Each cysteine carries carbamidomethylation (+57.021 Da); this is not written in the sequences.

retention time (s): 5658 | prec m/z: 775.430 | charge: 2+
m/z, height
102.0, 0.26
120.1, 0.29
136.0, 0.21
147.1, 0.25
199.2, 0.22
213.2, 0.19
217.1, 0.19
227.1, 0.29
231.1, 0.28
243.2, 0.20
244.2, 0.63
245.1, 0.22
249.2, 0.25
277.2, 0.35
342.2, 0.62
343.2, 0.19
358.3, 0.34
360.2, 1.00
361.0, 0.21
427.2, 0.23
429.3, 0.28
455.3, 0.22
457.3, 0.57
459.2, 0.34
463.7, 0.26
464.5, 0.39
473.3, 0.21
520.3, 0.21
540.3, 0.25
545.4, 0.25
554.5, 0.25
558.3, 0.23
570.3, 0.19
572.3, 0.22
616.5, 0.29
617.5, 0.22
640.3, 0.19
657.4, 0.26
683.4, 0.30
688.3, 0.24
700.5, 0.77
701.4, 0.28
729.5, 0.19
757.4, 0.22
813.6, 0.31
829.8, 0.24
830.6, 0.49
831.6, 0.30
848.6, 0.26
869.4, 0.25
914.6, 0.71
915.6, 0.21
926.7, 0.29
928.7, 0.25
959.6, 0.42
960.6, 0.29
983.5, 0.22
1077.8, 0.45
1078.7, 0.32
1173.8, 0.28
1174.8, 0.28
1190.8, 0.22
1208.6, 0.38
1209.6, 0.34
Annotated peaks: {"147.1": "y1", "244.2": "y2", "700.5": "y6", "813.6": "y7", "914.6": "y8", "1077.8": "y9", "1190.8": "y10", "231.1": "b2", "360.2": "b3", "473.3": "b4", "1173.8": "y10-17", "213.2": "b2-18", "342.2": "b3-18", "455.3": "b4-18", "102.0": "a1", "120.1": "imm(F)", "136.0": "imm(Y)", "361.0": "b3+i", "701.4": "y6+i", "915.6": "y8+i", "1078.7": "y9+i"}
Candidates:
#1 ETELYTIPFLVPK	99%
Mods: none
Molecular formula: C75H116N14O21
From protein: Uncharacterized protein (TGME49_203730, S8F2T8)
Residues the ladder does not order: E1-T2, P8-V11

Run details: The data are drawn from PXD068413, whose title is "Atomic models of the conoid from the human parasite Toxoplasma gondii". Organism(s): Toxoplasma gondii. The peptides come from proteins digested with trypsin. Note that the instrument was Orbitrap Eclipse. Fragment tolerance: 0.5 m/z.